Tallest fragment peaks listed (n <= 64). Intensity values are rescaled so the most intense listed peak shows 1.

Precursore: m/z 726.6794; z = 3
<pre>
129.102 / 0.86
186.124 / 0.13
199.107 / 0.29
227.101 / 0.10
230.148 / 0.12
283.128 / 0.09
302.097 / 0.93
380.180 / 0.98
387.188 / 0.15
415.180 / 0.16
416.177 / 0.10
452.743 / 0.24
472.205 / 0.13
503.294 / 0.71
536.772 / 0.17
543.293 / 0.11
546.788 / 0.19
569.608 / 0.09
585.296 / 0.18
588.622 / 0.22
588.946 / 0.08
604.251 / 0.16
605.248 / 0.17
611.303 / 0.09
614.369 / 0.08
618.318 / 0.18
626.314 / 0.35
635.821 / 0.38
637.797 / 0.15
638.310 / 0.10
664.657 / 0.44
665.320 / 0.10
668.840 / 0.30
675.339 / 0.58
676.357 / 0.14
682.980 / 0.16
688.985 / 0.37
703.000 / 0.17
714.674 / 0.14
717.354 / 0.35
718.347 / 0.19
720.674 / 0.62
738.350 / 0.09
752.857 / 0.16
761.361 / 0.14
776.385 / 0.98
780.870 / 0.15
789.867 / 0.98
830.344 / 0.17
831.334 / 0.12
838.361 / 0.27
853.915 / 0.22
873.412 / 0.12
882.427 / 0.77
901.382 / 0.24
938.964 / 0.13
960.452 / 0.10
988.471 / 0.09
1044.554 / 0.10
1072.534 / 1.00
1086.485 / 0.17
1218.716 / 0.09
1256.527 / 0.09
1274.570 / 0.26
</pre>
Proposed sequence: ADDLGKGGNEESTKTGN[Deamidated]AGSRL - firm, 99%
Matched intensity: 56%
Cleavages seen: 14 of 21
From protein: Superoxide dismutase [Cu-Zn] (SOD1, P00441)
Taxon: Homo sapiens
Neutral mass: 2177.016 Da
Residues the ladder does not order: G8-E10, S12-T13, A18-L22
Assigned peaks:
503.294: y5
618.318: y6
675.339: y7
776.385: y8
452.743: y9²⁺
546.788: y11²⁺
611.303: y12²⁺
761.361: y15²⁺
789.867: y16²⁺
853.915: y17²⁺
882.427: y18²⁺
938.964: y19²⁺
626.314: y19³⁺
664.657: y20³⁺
703.000: y21³⁺
302.097: b3
415.180: b4
472.205: b5
838.361: b17²⁺
380.180: y8-NH3²⁺
873.412: y18-H2O²⁺
1256.527: b13-H2O
387.188: a4
720.674: parent-H2O³⁺
186.124: internal-GK
230.148: internal-TK

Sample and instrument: This sample is of Homo sapiens origin. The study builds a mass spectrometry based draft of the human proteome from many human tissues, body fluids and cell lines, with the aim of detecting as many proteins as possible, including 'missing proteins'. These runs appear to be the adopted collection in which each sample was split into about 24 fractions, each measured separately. Method used for fragmentation: HCD.